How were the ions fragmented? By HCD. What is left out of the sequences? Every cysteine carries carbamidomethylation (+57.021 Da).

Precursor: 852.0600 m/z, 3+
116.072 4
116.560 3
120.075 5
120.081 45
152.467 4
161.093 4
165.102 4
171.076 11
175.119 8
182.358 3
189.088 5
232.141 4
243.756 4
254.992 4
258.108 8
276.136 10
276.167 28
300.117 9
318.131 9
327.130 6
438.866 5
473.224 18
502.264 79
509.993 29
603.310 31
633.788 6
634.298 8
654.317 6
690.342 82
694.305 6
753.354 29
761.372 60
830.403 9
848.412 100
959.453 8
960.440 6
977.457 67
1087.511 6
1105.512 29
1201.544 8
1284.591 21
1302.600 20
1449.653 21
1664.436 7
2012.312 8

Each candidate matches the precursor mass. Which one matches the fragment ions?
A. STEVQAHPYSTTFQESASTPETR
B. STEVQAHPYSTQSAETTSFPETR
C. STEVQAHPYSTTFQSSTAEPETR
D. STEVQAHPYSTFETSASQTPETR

(A)

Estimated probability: 90%
Matched peaks:
120.08,Imm-F
161.09,a2
171.08,b2-18
175.12,y1
189.09,b2
258.11,int QE
276.14,int FQ
276.17,y2
300.12,b3-18
318.13,b3
502.26,y4
603.31,y5
690.34,y6
753.35,b7
761.37,y7
830.40,y8-18
848.41,y8
959.45,y9-18
977.46,y9
1087.51,y10-18
1105.51,y10
1201.54,b11
1284.59,b12-18
1302.60,b12
1449.65,b13